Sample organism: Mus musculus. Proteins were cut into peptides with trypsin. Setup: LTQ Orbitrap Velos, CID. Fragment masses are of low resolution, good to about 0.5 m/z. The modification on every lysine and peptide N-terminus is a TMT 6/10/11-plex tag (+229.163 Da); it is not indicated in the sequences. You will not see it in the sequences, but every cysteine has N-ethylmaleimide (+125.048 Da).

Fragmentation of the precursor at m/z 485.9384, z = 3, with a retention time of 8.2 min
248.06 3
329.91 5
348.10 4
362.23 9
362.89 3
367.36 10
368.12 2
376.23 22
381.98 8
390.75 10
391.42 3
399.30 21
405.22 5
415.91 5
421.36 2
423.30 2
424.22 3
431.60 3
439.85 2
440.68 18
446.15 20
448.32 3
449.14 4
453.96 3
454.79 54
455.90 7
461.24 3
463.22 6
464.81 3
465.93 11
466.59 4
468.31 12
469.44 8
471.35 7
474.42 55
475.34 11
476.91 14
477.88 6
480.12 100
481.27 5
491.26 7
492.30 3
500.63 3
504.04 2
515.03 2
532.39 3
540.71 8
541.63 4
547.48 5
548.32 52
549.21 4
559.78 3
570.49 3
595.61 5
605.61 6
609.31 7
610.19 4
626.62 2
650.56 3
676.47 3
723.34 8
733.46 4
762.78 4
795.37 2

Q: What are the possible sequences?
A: HIENGQGDK
Probability: 0.99
Could also be: none close

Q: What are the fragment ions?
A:
480.12: precursor-H2O^3
474.42: b7-H2O^2
454.79: b6^2
548.32: y3
376.23: y1
446.15: b6-NH3^2 or b6-H2O^2
367.36: y5^2
390.75: b5^2
362.23: b4^2
540.71: b8^2
723.34: b4
609.31: b3
491.26: y2
733.46: y5
549.21: y3 iso1
424.22: y6^2
492.30: y2 iso1

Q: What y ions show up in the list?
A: y1, y2, y3, y5 and y6.

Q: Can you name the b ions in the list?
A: b3, b4, b5, b6 and b8.

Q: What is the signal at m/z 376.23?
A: At m/z 376.23 the ion is y1, which denotes the last residue (K), charge 1+.

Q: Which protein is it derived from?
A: Acyl-CoA synthetase short-chain family member 3, mitochondrial (Acss3, Q14DH7), residues 115 to 123.